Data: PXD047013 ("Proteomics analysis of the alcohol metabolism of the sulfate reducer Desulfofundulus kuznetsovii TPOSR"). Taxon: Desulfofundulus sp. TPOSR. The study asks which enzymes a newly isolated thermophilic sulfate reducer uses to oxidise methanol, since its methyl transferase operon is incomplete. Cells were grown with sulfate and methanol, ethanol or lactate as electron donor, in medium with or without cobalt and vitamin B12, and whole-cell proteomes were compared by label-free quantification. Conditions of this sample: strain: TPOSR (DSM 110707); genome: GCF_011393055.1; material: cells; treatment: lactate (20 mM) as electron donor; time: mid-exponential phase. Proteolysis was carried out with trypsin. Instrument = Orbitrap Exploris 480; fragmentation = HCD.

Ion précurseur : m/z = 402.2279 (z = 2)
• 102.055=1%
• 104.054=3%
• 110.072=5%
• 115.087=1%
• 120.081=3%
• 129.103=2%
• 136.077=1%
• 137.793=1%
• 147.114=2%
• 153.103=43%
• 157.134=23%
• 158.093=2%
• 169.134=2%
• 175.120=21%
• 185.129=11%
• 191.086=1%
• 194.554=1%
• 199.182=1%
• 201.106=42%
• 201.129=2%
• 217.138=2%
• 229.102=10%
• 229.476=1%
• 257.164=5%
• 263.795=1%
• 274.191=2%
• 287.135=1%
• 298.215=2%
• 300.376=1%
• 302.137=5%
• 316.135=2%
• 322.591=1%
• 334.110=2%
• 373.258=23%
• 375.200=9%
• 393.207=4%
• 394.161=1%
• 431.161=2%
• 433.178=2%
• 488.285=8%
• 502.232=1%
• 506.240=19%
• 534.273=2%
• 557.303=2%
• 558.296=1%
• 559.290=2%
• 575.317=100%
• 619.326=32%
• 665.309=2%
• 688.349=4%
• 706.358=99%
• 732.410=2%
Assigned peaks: 175.120: y1, 375.200: y3, 506.240: y4, 619.326: y5, 732.410: y6, 185.129: b2, 298.215: b3, 158.093: y1-NH3, 287.135: y2-NH3, 157.134: a2, 102.055: E immonium, 104.054: M immonium
Putative peptide: ALLMAER, probability 98%
Calculated mass: 802.4371 Da | Mass error: +5.1 ppm | Observed mass: 802.441 Da | Order not fixed by the main ion series: A5-E6